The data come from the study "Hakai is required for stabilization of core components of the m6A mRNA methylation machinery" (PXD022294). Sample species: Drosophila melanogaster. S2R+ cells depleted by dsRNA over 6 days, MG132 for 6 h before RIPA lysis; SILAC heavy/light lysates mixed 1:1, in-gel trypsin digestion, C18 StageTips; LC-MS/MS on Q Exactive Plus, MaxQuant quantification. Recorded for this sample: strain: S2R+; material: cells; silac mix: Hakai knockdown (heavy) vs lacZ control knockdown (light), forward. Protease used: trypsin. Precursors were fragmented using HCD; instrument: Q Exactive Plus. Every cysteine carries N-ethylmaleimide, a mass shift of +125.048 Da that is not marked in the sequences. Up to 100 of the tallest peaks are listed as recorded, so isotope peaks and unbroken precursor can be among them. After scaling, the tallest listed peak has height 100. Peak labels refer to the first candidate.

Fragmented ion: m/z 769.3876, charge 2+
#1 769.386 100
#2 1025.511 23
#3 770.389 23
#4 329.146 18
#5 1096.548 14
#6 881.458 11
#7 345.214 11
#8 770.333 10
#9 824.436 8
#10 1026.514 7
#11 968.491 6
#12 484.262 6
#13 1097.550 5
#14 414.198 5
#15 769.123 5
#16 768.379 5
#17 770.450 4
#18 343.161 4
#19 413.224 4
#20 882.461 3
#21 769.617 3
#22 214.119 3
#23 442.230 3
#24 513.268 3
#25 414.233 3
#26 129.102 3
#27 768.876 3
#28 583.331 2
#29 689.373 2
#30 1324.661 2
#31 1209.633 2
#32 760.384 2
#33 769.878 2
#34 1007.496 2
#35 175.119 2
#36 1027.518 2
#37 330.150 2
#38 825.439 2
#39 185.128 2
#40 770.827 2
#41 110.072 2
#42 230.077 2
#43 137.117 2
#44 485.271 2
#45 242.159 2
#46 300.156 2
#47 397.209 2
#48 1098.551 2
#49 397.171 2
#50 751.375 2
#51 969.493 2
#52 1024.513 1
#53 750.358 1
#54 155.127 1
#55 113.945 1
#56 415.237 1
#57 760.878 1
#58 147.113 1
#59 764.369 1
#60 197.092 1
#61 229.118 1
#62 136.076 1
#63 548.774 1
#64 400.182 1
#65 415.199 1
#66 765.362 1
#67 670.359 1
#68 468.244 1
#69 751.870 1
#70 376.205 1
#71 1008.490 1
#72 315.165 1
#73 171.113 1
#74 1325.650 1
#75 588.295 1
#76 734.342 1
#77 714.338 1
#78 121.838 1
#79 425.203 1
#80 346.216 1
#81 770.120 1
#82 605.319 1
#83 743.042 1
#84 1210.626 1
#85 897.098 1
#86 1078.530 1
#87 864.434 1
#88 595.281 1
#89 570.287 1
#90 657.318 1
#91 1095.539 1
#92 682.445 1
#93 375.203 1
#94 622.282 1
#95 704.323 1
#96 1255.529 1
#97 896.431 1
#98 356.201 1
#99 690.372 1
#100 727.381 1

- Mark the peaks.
  y1 +K[Label:13C(6)15N(2)] 155.127, y2 +S 242.159, y3 +N 356.201, y4 +G 413.224, y5 +A 484.262, y6 +V 583.331, y7 +S 670.359, y8 +G 727.381, y9 +P 824.436, y10 +G 881.458, y11 +S 968.491, y12 +G 1025.511, y13 +A 1096.548, y13²⁺ 548.774, y14 +L 1209.633, y14²⁺ 605.319, y15 +D 1324.661, b2 +VN 214.119, b3 +D 329.146, b4 +L 442.230, b5 +A 513.268, b6 +G 570.287, b7 +S 657.318, b8 +G 714.338, y1-H2O 137.117, y10-NH3 864.434, y12-H2O 1007.496, y13-H2O 1078.530, b2-NH3 197.092, b4-NH3 425.203, a4 414.233, a5 485.271, precursor-H2O²⁺ 760.384, precursor²⁺ 769.386, VA internal 171.113, LA internal 185.128, DL internal 229.118, ND internal 230.077, DLA internal 300.156, GSVA internal 315.165, NDL internal 343.161, NDLA internal 414.198, b3+i 330.150, NDLA internal+i 415.199, a4+i 415.237, y9+i 825.439, y10+i 882.461, y11+i 969.493, y12+i 1026.514, y12+2i 1027.518, y13+i 1097.550, y13+2i 1098.551, y14+i 1210.626

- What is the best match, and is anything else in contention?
  VNDLAGSGPGSVAGNSK[Label:13C(6)15N(2)] (confidence 99%)